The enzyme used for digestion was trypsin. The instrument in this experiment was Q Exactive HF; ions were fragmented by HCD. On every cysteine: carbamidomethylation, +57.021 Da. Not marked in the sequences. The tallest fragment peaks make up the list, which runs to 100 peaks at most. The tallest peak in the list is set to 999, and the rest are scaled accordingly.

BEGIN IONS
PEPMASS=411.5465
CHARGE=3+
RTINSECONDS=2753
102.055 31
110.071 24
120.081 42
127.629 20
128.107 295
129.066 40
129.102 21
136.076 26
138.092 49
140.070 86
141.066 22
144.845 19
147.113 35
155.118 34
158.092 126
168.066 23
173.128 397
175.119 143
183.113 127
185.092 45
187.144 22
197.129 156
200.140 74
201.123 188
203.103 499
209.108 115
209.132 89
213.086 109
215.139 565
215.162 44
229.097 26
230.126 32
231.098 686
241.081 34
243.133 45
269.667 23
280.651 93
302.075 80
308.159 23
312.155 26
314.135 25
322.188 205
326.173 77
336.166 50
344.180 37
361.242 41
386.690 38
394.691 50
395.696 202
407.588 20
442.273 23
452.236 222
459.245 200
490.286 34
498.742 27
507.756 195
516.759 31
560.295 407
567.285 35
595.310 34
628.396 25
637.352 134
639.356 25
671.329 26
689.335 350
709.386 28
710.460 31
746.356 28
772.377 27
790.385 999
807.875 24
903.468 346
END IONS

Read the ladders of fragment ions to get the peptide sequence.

The 3+ precursor ion, m/z 411.5465, has neutral mass 1231.618 Da.

y fragments, read from the C-terminus, starting with one water and one proton (19.018):
y1 175.119: +156.101 = R
y2 322.188: +147.069 = F
y3 459.245: +137.057 = H
y4 560.295: +101.050 = T
y5 689.335: +129.040 = E
y6 790.385: +101.050 = T
y7 903.468: +113.083 = L/I
Last y ion to MH+: 329.16 = a stretch of undetermined residues

From these steps alone: <gap 329.16>LTETHFR. Each L may be isoleucine.

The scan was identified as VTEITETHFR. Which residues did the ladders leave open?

The gap of 329.16 is VTE, calculated 329.159.
Peptide mass: 1231.620 Da (calculated).

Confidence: near certain
Ion assignments:
175.119	y1
322.188	y2
459.245	y3
230.126	y3++
560.295	y4
280.651	y4++
689.335	y5
790.385	y6
395.696	y6++
903.468	y7
452.236	y7++
516.759	y8++
567.285	y9++
201.123	b2
158.092	y1-NH3
671.329	y5-H2O
336.166	y5-H2O++
772.377	y6-H2O
386.690	y6-H2O++
507.756	y8-H2O++
183.113	b2-H2O
312.155	b3-H2O
173.128	a2
187.144	internal-IT-CO
197.129	internal-IT-H2O
203.103	internal-TE-CO
213.086	internal-TE-H2O
215.139	internal-IT
231.098	internal-TE
243.133	internal-EI
326.173	internal-TEI-H2O
344.180	internal-TEI
102.055	immonium E
110.071	immonium H
120.081	immonium F